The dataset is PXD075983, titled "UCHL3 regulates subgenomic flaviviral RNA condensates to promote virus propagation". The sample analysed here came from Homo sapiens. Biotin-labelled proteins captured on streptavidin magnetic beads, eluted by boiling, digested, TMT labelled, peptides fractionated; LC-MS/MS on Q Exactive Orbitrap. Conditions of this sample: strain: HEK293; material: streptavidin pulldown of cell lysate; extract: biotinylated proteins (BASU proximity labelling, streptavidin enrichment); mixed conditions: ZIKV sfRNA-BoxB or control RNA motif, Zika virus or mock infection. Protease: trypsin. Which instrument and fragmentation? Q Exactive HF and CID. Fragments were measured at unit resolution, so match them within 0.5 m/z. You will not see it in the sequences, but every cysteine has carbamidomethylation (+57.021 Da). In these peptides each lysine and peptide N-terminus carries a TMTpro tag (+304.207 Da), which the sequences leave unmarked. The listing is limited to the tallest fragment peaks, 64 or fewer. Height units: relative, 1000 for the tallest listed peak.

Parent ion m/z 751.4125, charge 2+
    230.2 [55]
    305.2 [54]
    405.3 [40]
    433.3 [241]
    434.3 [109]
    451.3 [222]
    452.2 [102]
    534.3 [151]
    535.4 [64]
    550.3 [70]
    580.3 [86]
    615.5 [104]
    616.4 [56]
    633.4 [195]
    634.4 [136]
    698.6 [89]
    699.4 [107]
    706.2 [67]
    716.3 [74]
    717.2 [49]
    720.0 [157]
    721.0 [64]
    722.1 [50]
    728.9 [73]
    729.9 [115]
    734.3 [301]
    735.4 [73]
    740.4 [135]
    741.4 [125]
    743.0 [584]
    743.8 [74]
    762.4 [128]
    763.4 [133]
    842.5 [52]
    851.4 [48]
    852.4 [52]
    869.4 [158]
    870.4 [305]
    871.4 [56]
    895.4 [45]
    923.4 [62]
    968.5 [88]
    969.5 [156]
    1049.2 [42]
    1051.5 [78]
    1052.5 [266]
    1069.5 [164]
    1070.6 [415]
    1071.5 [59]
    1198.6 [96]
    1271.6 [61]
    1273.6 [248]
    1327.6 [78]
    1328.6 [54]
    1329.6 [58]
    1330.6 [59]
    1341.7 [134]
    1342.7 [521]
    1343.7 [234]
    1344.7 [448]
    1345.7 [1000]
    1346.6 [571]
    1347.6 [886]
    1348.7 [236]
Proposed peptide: QTVECEK - confident, 99%
Modified residues: only the fixed ones; Elemental formula: C51[13C]14H110N12[15N]4O21S; Calculated mass: 1500.8103 Da; Error: +0.1 ppm; Bond coverage: 6 of 6; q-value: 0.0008; Protein's organism: Homo sapiens; Measured neutral mass: 1500.810 Da
Ion assignments: a1 405.3, b1 or y1-H2O 433.3, y1 451.3, b2 534.3, y2 580.3, b3-H2O 615.5, b3 633.4, y3 740.4, b4 762.4, y4-H2O 851.4, y4-NH3 852.4, y4 869.4, y5 968.5, b6 1051.5, y6-NH3 1052.5, y6 1069.5